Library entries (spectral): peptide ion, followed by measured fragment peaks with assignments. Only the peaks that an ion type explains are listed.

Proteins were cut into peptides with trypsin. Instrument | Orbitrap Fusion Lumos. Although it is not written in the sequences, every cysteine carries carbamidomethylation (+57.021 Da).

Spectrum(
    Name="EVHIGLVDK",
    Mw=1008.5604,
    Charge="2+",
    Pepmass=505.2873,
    mz=np.array([110.071, 129.102, 130.086, 147.113, 201.123, 240.134, 262.140, 284.197, 348.165, 361.206, 366.176, 421.257, 479.260, 518.268, 531.312, 536.281, 631.353, 644.398, 649.368, 781.455, 845.446]),
    I=np.array([29.25, 29.42, 23.47, 45.48, 79.65, 9.27, 35.72, 5.70, 36.85, 12.51, 37.06, 5.81, 5.81, 9.96, 48.69, 6.71, 8.82, 30.25, 8.49, 100.00, 7.20]),
    assignment=["immonium H", "y1-H2O+", "y1-NH3+", "y1+", "a2+", "b4++", "y2+", "internal-IGL", "b3-H2O+", "y3+", "b3+", "internal-HIGL", "b4+", "b5-H2O+", "y5+", "b5+", "b6-H2O+", "y6+", "b6+", "y7+", "b8-H2O+"]
)
Posterior probability: 99%

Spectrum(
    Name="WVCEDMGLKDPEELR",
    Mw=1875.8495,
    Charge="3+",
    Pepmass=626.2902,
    mz=np.array([133.043, 159.091, 175.119, 227.102, 258.160, 262.085, 286.155, 288.202, 290.080, 304.096, 387.097, 405.107, 417.240, 443.737, 528.791, 546.293, 643.339, 651.817, 707.336, 758.367, 787.353, 886.460, 999.545, 1056.564, 1187.610, 1302.635, 1431.684, 1591.704, 1690.772]),
    I=np.array([3.95, 29.10, 8.46, 1.67, 37.45, 4.11, 4.74, 16.48, 5.13, 1.69, 1.79, 20.81, 4.53, 2.79, 2.36, 1.93, 100.00, 4.10, 1.73, 25.83, 5.87, 18.74, 5.70, 20.04, 21.40, 3.12, 8.46, 51.51, 22.85]),
    assignment=["immonium C(cam)", "immonium W", "y1+", "internal-PE", "a2+", "internal-CE-CO", "b2+", "y2+", "internal-CE", "internal-DMG", "internal-CED-H2O", "internal-CED", "y3+", "y7++", "y9++", "y4+", "y5+", "y11++", "y12-H2O++", "y6+", "y13-H2O++", "y7+", "y8+", "y9+", "y10+", "y11+", "y12+", "y13+", "y14+"]
)
Posterior probability: 99%

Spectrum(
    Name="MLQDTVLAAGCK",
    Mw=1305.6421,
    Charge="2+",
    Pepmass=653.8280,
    mz=np.array([101.071, 104.053, 129.102, 133.043, 147.113, 217.136, 218.060, 242.150, 244.092, 245.131, 289.096, 289.133, 298.139, 307.143, 314.208, 316.149, 327.129, 345.141, 357.176, 360.132, 364.164, 373.189, 429.232, 435.201, 444.209, 488.219, 506.238, 589.261, 619.322, 670.323, 718.390, 819.438, 916.447, 934.464, 1044.512, 1045.498, 1062.522, 1175.605]),
    I=np.array([17.69, 14.31, 3.88, 2.42, 4.71, 100.00, 2.12, 8.37, 11.00, 17.43, 2.88, 1.97, 6.13, 13.92, 2.06, 4.32, 6.35, 5.67, 5.52, 1.92, 31.76, 7.58, 3.67, 41.09, 3.60, 4.11, 53.91, 1.96, 57.42, 1.74, 25.46, 31.37, 7.66, 61.28, 35.01, 29.71, 39.16, 6.67]),
    assignment=["immonium Q", "immonium M", "y1-H2O+", "immonium C(cam)", "y1+", "a2+", "internal-GC", "internal-LQ", "internal-QD", "b2+", "internal-AGC", "y2-H2O+", "internal-DTV-H2O", "y2+", "internal-TVL", "internal-DTV", "internal-QDT-H2O", "internal-QDT", "internal-LQD", "internal-AAGC", "y3+", "b3+", "internal-DTVL", "y4+", "internal-QDTV", "b4+", "y5+", "b5+", "y6+", "b6-H2O+", "y7+", "y8+", "y9-H2O+", "y9+", "y10-H2O+", "y10-NH3+", "y10+", "y11+"]
)
Posterior probability: 99%

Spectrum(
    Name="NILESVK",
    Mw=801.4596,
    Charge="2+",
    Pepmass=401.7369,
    mz=np.array([129.102, 130.086, 147.113, 200.139, 228.135, 246.181, 279.170, 312.155, 330.167, 333.212, 444.244, 462.256, 575.339, 688.424]),
    I=np.array([13.62, 8.59, 18.30, 77.07, 9.30, 9.52, 3.92, 8.50, 10.34, 26.31, 14.04, 33.36, 100.00, 4.04]),
    assignment=["y1-H2O+", "y1-NH3+", "y1+", "a2+", "b2+", "y2+", "y5-H2O++", "internal-LES-H2O", "internal-LES", "y3+", "y4-H2O+", "y4+", "y5+", "y6+"]
)
Posterior probability: 99%

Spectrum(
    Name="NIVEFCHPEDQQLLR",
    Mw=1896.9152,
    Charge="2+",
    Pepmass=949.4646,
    mz=np.array([110.071, 133.043, 175.119, 200.139, 201.123, 227.174, 228.134, 229.116, 270.101, 298.096, 310.175, 327.202, 342.130, 376.185, 401.287, 428.251, 439.221, 445.167, 456.245, 470.187, 499.766, 559.296, 598.247, 603.312, 640.382, 657.403, 711.331, 772.430, 872.402, 900.409, 901.474, 940.951, 981.497, 998.524, 1135.583, 1241.528, 1278.598, 1295.614, 1442.684, 1553.717, 1571.722, 1670.788]),
    I=np.array([7.92, 1.95, 9.50, 40.99, 1.54, 2.33, 29.20, 5.79, 2.11, 3.07, 4.23, 16.06, 1.58, 2.36, 2.07, 1.68, 1.68, 1.96, 10.39, 1.63, 1.67, 3.60, 1.79, 2.14, 1.95, 31.71, 2.28, 8.35, 4.15, 1.86, 5.09, 2.20, 4.28, 100.00, 32.40, 1.61, 2.42, 22.17, 21.92, 3.33, 16.17, 13.96]),
    assignment=["immonium H", "immonium C(cam)", "y1+", "a2+", "internal-VE-CO", "internal-LL", "b2+", "internal-VE", "internal-CH-CO", "internal-CH", "b3-NH3+", "b3+", "internal-PED", "internal-VEF", "y3+", "a4+", "b4-NH3+", "internal-FCH", "b4+", "internal-PEDQ", "y8++", "y9-H2O++", "internal-PEDQQ", "b5+", "y5-NH3+", "y5+", "internal-PEDQQL", "y6+", "a7+", "b7+", "y7+", "precursor-NH3++", "y8-NH3+", "y8+", "y9+", "b10+", "y10-NH3+", "y10+", "y11+", "y12-H2O+", "y12+", "y13+"]
)
Posterior probability: 99%

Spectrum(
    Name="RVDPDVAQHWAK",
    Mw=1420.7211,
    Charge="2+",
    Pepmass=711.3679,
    mz=np.array([110.071, 129.102, 130.086, 147.112, 159.091, 200.102, 218.149, 258.121, 296.151, 324.144, 354.176, 371.203, 377.198, 404.229, 541.288, 583.281, 594.284, 648.309, 682.355, 740.384, 753.382, 839.448, 853.451, 864.413, 881.445, 990.509, 1001.479, 1018.505, 1051.526, 1176.591, 1204.586, 1275.619, 1421.716]),
    I=np.array([17.90, 2.27, 1.17, 3.18, 8.97, 1.51, 2.73, 1.03, 1.82, 3.76, 1.79, 37.40, 3.38, 10.07, 4.02, 9.68, 1.08, 2.06, 4.10, 1.64, 5.09, 2.95, 4.81, 2.36, 39.77, 11.14, 2.20, 41.58, 12.71, 6.61, 12.37, 12.28, 100.00]),
    assignment=["immonium H", "y1-H2O+", "y1-NH3+", "y1+", "immonium W", "internal-AQ", "y2+", "internal-WA", "internal-HW-CO", "internal-HW", "b3-NH3+", "b3+", "b7++", "y3+", "y4+", "b5+", "b10-NH3++", "internal-PDVAQH", "b6+", "y6+", "b7+", "y7+", "a8+", "b8-NH3+", "b8+", "a9+", "b9-NH3+", "b9+", "y9+", "a10+", "b10+", "b11+", "precursor+"]
)
Posterior probability: 99%